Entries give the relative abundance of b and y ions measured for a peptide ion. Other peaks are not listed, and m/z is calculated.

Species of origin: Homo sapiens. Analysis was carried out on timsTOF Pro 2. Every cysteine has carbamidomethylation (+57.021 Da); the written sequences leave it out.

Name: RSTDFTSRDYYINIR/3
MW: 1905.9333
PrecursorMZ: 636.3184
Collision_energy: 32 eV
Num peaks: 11
402.246 67 y3
460.215 24 b4
533.749 90 b9^2
600.312 56 y9^2
607.283 52 b5
615.281 87 b10^2
696.813 100 b11^2
708.331 48 b6
724.370 57 y11^2
832.407 39 y13^2
956.484 26 y7

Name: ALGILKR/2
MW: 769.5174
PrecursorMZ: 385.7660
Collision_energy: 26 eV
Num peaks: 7
185.128 31 b2
303.214 69 y2
355.234 18 b4
416.298 77 y3
529.382 48 y4
586.404 100 y5
699.488 30 y6

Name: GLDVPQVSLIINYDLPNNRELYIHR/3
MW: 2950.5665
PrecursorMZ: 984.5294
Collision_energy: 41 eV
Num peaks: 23
286.140 100 b3
385.208 46 b4
425.262 24 y3
482.261 27 b5
607.823 98 y9^2
610.320 14 b6
656.349 19 y10^2
701.409 25 y5
709.388 63 b7
712.891 84 y11^2
796.420 26 b8
908.958 12 y14^2
909.504 11 b9
965.500 47 y15^2
1022.042 42 y16^2
1022.588 21 b10
1078.584 48 y17^2
1122.100 58 y18^2
1171.634 9 y19^2
1235.664 50 y20^2
1284.190 78 y21^2
1333.724 43 y22^2
1424.776 21 y11

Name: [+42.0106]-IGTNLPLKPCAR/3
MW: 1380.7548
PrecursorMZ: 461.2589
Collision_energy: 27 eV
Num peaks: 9
372.713 56 y6^2
421.239 40 y7^2
541.298 100 b5
568.810 66 b10^2
604.329 9 b11^2
631.334 53 y5
638.351 49 b6
744.419 9 y6
841.471 9 y7

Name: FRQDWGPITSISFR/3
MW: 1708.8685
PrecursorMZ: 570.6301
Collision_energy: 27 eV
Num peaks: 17
304.177 12 b2
322.187 14 y2
367.174 5 b5^2
395.685 31 b6^2
409.219 23 y3
444.212 43 b7^2
460.764 19 y8^2
500.754 34 b8^2
522.303 22 y4
547.262 24 b4
551.277 4 b9^2
609.336 25 y5
710.383 100 y6
790.363 30 b6
823.467 8 y7
977.541 19 y9
1000.500 12 b8

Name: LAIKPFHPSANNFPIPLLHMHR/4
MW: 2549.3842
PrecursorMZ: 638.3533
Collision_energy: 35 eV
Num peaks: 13
298.213 49 b3
443.218 89 y3
452.253 100 y7^2
580.277 74 y4
588.830 38 b11^2
645.851 69 b12^2
670.429 12 b6
693.361 29 y5
719.385 21 b13^2
806.445 36 y6
807.488 39 b7
903.498 45 y7
1113.635 10 y9

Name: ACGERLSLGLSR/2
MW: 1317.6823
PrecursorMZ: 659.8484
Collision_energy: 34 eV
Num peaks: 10
432.257 81 y4
545.341 80 y5
574.240 85 b5
632.373 100 y6
687.324 41 b6
745.457 61 y7
774.356 87 b7
944.462 65 b9
1057.546 19 b10
1144.578 22 b11